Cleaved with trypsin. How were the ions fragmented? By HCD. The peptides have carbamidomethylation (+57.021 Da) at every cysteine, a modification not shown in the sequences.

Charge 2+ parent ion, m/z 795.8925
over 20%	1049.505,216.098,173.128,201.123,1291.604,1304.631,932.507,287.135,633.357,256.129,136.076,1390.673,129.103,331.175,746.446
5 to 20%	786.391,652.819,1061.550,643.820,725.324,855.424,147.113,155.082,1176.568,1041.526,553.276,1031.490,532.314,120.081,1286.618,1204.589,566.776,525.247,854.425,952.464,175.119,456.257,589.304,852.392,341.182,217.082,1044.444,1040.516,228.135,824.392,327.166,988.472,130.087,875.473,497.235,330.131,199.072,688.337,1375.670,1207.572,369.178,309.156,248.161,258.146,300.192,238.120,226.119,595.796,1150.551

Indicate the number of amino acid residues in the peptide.
Residue count: 16.

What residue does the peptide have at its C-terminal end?
Lysine, K.

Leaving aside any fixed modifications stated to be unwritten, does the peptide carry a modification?
Negative.

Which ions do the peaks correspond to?
int(TGG) at 216.098, a2 at 173.128, b2 at 201.123, y13 at 1291.604, y10 at 932.507, y7 at 633.357, y14 at 1390.673, y1-18 at 129.103, y8 at 746.446, y11 at 1061.550, y1 at 147.113, y12 at 1176.568, y6 at 532.314, int(GGI) at 228.135, y1-17 at 130.087, int(VDD) at 330.131, y2 at 248.161, b3 at 300.192

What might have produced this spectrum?
SIVDDEGEITGGGITK, fairly high, 90%